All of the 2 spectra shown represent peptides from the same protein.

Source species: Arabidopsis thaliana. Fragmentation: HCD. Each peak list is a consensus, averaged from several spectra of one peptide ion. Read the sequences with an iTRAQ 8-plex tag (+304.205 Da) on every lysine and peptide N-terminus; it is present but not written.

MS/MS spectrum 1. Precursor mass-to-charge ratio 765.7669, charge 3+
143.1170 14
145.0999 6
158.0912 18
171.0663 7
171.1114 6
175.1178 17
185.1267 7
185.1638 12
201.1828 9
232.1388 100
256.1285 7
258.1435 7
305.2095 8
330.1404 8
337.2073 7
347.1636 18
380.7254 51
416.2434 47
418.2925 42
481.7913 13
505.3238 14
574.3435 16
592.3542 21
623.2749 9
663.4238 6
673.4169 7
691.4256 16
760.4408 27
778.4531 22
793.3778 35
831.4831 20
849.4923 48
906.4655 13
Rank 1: LSSVSALASGIVLGLFEDGR
ID confidence: 99%
Interpreted peaks: {"int GI-CO": 143.1170, "y1-NH3+": 158.0912, "int GI": 171.1114, "y1+": 175.1178, "int AL": 185.1267, "y2+": 232.1388, "int VSA": 258.1435, "intact tag": 305.2095, "y3-NH3+": 330.1404, "y3+": 347.1636, "b1+": 418.2925, "b2+": 505.3238, "b3-H2O+": 574.3435, "b3+": 592.3542, "y5+": 623.2749, "a4+": 663.4238, "b4-H2O+": 673.4169, "b4+": 691.4256, "b5-H2O+": 760.4408, "b5+": 778.4531, "y7+": 793.3778, "b6-H2O+": 831.4831, "b6+": 849.4923, "y8+": 906.4655}

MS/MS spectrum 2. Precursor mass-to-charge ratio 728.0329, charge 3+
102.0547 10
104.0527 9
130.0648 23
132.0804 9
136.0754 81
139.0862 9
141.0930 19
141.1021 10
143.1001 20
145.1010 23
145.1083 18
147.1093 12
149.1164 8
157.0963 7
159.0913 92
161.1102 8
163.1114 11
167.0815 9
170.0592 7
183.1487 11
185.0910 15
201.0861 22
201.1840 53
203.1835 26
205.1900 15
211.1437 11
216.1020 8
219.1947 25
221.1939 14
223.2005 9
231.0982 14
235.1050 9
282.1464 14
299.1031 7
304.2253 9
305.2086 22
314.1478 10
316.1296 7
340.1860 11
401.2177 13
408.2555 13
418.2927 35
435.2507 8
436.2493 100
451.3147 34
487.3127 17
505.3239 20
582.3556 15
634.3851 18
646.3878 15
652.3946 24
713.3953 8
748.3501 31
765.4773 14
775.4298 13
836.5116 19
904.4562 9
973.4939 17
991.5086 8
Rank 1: MPLEESYWEMMK
ID confidence: 99%
Interpreted peaks: {"Imm-E": 102.0547, "Imm-M": 104.0527, "Imm-Y": 136.0754, "Imm-W": 159.0913, "intact tag": 305.2086, "int PLE": 340.1860, "a1+": 408.2555, "b1+": 436.2493, "y1+": 451.3147, "y2+": 582.3556, "b3+": 646.3878, "y3+": 713.3953, "b4+": 775.4298, "b6-H2O+": 973.4939, "b6+": 991.5086}

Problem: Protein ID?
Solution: Leucine aminopeptidase 1 (LAP1, P30184).

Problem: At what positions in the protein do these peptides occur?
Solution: LSSVSALASGIVLGLFEDGR (145-164), MPLEESYWEMMK (441-452).

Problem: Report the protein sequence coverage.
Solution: The sequence coverage is 32 of 520 residues, equal to 6%.